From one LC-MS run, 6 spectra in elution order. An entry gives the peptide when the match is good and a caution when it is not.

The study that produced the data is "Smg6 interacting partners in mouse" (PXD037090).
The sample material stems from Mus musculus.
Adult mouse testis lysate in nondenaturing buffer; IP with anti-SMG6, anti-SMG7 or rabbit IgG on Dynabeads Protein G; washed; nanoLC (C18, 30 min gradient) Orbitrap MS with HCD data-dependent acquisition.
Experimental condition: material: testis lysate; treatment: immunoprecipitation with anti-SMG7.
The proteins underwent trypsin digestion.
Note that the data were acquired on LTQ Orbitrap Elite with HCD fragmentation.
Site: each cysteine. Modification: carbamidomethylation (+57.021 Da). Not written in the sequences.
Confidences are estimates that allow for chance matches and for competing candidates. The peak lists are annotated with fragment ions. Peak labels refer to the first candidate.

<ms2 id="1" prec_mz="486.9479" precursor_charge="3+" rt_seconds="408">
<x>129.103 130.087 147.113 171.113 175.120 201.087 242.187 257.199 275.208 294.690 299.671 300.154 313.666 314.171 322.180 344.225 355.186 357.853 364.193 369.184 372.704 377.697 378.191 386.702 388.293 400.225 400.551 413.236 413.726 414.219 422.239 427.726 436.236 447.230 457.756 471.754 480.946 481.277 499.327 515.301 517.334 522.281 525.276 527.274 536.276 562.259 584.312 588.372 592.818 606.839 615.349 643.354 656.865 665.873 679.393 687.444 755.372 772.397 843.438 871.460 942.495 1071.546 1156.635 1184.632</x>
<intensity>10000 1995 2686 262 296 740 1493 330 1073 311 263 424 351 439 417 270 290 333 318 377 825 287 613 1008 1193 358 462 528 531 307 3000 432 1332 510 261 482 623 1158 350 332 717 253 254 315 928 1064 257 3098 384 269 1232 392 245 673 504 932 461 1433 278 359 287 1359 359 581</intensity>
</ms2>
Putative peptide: unassigned

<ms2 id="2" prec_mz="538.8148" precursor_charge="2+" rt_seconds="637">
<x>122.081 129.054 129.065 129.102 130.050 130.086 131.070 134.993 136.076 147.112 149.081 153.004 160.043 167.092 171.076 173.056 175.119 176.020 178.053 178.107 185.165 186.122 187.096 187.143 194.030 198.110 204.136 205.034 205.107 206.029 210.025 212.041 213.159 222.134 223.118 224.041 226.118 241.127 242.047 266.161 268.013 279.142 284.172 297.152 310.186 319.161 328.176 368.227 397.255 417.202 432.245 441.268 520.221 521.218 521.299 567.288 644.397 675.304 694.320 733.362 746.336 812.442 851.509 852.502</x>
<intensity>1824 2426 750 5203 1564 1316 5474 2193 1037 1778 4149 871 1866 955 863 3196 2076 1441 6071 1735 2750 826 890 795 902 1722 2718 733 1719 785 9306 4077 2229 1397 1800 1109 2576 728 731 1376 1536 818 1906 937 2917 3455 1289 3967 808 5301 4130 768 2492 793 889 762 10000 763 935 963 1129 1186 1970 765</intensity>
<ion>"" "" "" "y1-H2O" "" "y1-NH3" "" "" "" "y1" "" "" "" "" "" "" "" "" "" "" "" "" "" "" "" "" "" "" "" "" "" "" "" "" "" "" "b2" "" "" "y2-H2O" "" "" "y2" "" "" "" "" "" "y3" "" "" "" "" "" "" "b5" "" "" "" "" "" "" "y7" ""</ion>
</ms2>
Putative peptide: PQNQVLLHK (confidence 0.75)

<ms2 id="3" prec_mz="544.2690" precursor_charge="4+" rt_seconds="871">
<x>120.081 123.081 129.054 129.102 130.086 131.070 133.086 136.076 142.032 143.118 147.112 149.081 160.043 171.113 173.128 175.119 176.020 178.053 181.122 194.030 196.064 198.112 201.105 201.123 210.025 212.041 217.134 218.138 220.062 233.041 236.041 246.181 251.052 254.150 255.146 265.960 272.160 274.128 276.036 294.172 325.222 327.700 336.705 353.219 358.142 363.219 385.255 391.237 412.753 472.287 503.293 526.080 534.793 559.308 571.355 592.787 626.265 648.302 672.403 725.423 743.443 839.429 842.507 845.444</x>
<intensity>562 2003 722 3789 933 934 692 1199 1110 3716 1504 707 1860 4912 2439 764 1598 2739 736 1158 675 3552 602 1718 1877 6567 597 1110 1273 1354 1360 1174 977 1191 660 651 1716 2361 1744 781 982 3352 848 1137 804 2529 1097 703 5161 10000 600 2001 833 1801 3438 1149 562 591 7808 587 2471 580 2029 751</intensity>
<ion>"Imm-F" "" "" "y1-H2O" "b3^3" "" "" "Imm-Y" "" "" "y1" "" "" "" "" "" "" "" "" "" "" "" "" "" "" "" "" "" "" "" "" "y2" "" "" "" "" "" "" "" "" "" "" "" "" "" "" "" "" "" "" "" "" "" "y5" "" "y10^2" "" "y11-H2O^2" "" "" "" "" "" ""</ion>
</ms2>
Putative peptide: KMKPFPMEPYNHNPSEVK with an M+1 precursor (confidence 0.65)

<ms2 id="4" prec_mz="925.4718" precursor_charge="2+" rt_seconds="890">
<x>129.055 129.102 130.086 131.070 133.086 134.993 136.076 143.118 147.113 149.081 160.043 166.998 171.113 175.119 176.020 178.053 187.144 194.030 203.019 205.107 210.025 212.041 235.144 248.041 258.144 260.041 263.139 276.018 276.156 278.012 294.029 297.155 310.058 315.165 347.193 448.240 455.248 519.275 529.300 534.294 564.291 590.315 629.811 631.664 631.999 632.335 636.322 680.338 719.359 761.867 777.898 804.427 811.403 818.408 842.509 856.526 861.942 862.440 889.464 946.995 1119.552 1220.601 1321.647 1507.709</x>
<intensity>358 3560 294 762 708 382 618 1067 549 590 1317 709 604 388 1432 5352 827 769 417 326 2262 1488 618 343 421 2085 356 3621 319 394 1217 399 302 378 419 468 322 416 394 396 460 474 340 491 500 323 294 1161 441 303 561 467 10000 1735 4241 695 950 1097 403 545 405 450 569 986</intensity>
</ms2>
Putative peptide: unassigned

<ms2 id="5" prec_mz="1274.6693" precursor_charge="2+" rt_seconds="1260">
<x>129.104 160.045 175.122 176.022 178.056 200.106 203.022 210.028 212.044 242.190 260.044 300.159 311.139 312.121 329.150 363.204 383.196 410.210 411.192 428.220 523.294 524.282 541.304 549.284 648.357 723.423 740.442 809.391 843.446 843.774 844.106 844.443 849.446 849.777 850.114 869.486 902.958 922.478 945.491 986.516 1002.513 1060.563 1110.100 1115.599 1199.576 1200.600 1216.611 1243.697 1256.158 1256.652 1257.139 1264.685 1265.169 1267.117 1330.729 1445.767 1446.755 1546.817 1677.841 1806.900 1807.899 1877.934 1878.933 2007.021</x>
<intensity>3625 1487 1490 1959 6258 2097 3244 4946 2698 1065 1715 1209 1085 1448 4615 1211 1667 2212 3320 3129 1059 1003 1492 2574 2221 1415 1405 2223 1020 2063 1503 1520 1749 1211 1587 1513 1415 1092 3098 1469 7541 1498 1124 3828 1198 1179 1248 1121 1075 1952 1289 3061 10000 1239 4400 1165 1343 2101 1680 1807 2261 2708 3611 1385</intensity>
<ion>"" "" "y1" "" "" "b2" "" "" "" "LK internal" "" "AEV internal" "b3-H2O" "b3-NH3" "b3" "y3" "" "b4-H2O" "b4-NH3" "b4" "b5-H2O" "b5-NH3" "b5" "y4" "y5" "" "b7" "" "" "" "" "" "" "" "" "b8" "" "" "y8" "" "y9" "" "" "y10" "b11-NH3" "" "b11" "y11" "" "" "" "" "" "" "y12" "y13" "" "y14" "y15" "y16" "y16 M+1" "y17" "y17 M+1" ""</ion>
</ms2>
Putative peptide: QAEVLKAEMTDSKLGPAEVWTSR with an M+2 precursor (confidence 0.90)
Theoretical neutral mass: 2545.2846 Da | Cleavages seen: 18 of 22 | Residues the ladder does not order: Q1-A2, P16-E18, T21-S22

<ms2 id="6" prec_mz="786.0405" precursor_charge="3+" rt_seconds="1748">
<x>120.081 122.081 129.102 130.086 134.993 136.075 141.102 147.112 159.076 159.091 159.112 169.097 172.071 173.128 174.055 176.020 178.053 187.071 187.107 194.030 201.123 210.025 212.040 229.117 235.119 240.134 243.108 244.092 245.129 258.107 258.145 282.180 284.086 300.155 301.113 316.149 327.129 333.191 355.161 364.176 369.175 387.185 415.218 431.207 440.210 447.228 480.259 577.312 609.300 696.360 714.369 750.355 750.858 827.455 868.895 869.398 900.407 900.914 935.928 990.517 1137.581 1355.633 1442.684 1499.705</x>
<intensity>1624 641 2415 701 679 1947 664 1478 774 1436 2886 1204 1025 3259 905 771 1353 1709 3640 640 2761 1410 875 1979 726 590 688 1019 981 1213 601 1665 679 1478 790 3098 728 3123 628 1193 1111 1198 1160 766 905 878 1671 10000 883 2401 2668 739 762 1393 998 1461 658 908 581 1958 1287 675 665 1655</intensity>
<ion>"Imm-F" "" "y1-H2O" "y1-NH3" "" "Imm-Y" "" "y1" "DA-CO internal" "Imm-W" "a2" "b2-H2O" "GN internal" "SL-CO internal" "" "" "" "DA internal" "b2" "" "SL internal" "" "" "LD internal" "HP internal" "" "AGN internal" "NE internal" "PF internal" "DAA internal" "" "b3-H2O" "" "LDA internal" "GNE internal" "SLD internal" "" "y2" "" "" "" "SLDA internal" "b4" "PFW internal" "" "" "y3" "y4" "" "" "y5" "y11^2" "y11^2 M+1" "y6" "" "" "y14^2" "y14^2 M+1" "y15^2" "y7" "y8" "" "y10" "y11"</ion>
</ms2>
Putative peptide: VSLDAAGNEGSW(+31.99)FYIHPFWK (confidence 0.90)
Theoretical neutral mass: 2355.0960 Da | Cleavages seen: 14 of 19 | Residues the ladder does not order: V1-S2, L3-D4, G7-E9, S11-W12